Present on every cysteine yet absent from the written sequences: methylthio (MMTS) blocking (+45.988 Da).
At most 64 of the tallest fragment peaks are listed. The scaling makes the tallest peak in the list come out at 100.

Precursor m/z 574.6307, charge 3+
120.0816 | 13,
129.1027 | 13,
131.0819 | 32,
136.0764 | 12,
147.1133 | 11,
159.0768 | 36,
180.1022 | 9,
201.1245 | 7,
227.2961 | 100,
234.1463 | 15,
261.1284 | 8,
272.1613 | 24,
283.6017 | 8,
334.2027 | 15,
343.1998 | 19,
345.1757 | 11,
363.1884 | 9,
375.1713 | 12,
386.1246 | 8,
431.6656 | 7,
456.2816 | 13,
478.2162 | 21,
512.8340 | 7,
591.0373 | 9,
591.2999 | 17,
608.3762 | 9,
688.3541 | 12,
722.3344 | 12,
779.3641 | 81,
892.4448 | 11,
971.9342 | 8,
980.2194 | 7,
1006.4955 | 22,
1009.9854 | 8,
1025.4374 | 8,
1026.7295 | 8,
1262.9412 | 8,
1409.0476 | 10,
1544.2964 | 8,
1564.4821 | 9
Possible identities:
* SALAILM[+15.9949]NLGMIDESK (very high)
Modifications: oxidation on M7
Chemical formula: C73H128N18O25S2
Calculated monoisotopic mass: 1720.8739 Da
Precursor error: -2.1 ppm
Bond coverage: 13 of 15
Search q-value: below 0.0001
Precursor neutral mass: 1720.870 Da
Residues whose order the peaks leave open: S1-A2, L6-M7
Peak identities:
- 129.1027: y1-18
- 131.0819: a2
- 147.1133: y1
- 159.0768: b2
- 234.1463: y2
- 261.1284: LM[+15.9949] internal
- 272.1613: b3
- 343.1998: b4
- 345.1757: y3-18
- 363.1884: y3
- 375.1713: LM[+15.9949]N internal
- 456.2816: b5
- 478.2162: y4
- 591.2999: y5
- 722.3344: y6
- 779.3641: y7
- 892.4448: y8
- 1006.4955: y9

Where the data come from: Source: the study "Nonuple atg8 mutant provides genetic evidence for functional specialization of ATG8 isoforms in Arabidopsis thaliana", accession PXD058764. Sample source (organism): Arabidopsis thaliana. Sample conditions: strain: Col-0; material: seedlings, 7-day-old; extract: streptavidin pull-down of biotinylated proteins, on-bead trypsin digest. The proteins were cleaved with trypsin. Measured on Orbitrap Exploris 480 (HCD).